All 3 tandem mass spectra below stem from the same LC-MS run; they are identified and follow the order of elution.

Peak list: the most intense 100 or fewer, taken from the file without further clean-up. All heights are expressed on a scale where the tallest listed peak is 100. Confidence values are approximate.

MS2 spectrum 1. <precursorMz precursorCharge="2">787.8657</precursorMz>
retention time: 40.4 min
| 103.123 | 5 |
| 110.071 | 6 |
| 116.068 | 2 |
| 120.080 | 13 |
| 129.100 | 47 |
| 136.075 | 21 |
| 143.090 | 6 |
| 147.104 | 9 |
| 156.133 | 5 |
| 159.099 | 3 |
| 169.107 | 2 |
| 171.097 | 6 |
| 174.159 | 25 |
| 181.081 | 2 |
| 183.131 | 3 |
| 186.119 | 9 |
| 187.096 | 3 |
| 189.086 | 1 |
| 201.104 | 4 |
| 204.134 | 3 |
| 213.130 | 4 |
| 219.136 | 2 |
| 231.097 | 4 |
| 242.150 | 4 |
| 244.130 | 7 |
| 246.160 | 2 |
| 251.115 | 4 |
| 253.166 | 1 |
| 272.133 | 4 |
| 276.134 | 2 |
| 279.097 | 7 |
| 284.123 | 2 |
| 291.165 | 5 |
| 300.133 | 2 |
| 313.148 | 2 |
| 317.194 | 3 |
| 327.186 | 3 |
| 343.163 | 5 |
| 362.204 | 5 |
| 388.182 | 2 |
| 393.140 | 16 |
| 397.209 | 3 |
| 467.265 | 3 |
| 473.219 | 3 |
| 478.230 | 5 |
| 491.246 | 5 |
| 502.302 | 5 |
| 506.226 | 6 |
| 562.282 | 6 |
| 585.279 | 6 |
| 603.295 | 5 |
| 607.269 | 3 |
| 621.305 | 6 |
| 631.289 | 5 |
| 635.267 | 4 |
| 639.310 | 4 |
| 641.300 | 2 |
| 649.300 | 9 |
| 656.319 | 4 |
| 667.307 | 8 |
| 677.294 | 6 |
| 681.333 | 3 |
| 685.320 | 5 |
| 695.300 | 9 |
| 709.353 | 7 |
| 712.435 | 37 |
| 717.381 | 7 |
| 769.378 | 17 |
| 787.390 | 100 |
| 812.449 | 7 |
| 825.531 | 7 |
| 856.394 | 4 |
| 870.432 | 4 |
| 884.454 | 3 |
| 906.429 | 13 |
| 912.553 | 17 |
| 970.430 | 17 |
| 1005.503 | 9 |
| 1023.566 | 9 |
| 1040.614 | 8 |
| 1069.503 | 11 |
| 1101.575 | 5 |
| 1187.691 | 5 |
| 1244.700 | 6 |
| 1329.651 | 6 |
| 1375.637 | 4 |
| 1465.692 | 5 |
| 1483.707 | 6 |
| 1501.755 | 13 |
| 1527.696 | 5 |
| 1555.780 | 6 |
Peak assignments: 120.080 [F immonium], 136.075 [Y immonium], 204.134 [y_2], 279.097 [b_2], 291.165 [y_3], 343.163 [internal DNL], 362.204 [y_4], 393.140 [b_3], 478.230 [a_4], 491.246 [y_5], 506.226 [b_4], 562.282 [y_6], 709.353 [y_7], 856.394 [y_8], 906.429 [y_9-CH4SO], 970.430 [y_9], 1005.503 [y_10-CH4SO], 1069.503 [y_10]
Suggested sequence: YDNLVNM[Oxidation]FAEASGK
Estimated probability: 0.90
PTMs: oxidation on M7
Bond coverage: 11 of 13
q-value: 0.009
Measured neutral mass: 1573.717 Da

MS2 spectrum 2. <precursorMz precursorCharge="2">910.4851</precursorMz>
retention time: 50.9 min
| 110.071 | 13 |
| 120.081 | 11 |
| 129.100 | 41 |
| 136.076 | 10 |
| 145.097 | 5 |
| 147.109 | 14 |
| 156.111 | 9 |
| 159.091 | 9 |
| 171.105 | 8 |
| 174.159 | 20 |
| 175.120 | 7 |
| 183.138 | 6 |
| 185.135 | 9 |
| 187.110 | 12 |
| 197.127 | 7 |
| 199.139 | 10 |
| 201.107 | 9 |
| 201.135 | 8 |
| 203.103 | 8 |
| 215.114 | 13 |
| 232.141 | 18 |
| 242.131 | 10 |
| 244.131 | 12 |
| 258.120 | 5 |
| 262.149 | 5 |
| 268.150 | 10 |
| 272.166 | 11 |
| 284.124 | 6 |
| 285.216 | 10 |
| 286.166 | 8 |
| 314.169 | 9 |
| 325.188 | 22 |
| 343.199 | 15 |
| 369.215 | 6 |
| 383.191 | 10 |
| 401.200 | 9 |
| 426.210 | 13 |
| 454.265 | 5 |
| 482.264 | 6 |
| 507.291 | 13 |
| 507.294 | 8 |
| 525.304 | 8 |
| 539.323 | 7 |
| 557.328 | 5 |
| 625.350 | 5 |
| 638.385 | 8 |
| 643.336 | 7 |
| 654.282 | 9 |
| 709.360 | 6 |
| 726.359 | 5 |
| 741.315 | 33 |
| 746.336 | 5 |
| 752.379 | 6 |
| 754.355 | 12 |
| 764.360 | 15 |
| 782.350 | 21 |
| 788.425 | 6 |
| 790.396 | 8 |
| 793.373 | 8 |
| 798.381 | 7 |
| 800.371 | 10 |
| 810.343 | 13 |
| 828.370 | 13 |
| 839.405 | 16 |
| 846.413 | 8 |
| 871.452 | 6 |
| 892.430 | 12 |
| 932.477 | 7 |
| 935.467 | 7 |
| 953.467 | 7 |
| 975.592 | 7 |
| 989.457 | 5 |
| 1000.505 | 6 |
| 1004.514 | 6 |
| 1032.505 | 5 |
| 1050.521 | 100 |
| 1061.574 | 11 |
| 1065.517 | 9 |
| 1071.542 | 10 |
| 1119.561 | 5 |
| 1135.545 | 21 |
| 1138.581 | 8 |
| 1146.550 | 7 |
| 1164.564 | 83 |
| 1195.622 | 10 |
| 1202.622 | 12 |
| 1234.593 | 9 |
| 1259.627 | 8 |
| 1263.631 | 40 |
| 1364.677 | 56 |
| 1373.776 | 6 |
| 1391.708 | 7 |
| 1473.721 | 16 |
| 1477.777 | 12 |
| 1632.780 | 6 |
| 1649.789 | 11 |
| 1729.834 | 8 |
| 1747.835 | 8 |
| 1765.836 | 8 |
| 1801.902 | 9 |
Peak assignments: 136.076 [Y immonium], 175.120 [y_1], 215.114 [y_2-NH3], 232.141 [y_2], 244.131 [internal VSG], 325.188 [b_4-H2O], 343.199 [b_4], 454.265 [internal PLVSG], 539.323 [b_6-H2O], 557.328 [b_6], 638.385 [b_7-H2O], 654.282 [y_6], 741.315 [y_7], 935.467 [y_9-H2O], 953.467 [y_9], 1032.505 [y_10-H2O], 1050.521 [y_10], 1146.550 [y_11-H2O], 1164.564 [y_11], 1263.631 [y_12], 1364.677 [y_13], 1477.777 [y_14]
Suggested sequence: GITALTVNPLVSGSYDGR
Estimated probability: 0.99
PTMs: none
Bond coverage: 10 of 17
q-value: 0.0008
Measured neutral mass: 1818.956 Da

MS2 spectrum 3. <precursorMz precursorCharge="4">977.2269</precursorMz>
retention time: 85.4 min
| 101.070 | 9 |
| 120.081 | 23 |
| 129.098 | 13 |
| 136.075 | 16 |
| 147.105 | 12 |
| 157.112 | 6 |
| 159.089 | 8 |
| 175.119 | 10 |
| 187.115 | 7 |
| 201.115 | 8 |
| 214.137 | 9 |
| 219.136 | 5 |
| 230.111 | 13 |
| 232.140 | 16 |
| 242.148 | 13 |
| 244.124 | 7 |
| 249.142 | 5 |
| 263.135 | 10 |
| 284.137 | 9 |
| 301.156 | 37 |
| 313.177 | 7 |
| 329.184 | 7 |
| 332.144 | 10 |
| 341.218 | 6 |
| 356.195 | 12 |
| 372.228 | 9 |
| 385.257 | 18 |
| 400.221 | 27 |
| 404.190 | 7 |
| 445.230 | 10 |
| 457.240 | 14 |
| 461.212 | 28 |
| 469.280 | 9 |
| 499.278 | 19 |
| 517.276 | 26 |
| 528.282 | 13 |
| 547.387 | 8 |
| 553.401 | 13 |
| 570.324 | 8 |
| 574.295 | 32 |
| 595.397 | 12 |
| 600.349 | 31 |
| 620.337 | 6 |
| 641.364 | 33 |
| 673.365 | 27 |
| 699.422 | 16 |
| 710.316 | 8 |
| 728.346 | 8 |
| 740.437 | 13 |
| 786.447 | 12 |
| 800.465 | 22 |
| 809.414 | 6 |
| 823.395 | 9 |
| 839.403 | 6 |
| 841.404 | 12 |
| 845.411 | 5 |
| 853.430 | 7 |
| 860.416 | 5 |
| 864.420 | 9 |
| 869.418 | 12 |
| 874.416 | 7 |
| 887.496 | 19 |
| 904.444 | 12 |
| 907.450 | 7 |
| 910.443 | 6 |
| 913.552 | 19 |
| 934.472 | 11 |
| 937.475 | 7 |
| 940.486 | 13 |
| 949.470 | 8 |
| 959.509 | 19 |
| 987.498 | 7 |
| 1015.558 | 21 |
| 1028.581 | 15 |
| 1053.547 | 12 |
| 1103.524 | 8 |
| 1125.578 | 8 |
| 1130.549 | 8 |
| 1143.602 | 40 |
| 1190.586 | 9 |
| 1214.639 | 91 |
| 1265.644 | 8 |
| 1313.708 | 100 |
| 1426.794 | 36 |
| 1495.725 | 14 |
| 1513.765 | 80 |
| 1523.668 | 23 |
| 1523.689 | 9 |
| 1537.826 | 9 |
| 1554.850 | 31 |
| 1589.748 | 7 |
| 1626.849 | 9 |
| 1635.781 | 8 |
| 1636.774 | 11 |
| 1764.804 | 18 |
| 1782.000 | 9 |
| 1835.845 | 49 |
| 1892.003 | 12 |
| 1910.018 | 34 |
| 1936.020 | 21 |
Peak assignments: 101.070 [Q immonium], 120.081 [F immonium], 136.075 [Y immonium], 175.119 [y_1], 232.140 [y_2], 404.190 [y_4], 461.212 [y_5], 499.278 [y_11-H2O^2], 574.295 [y_6], 673.365 [y_7], 786.447 [y_8], 887.496 [y_9], 1015.558 [y_11], 1513.765 [y_16], 1523.668 [b_12], 1626.849 [y_17], 1764.804 [b_14], 1835.845 [b_15]
Suggested sequence: VFMEQPHYTENFIQAIMEAIPEGSQGATLVIGGDGR
Estimated probability: 0.90
PTMs: none
Bond coverage: 14 of 35
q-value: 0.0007
Measured neutral mass: 3904.878 Da

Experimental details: Digestion was done with trypsin.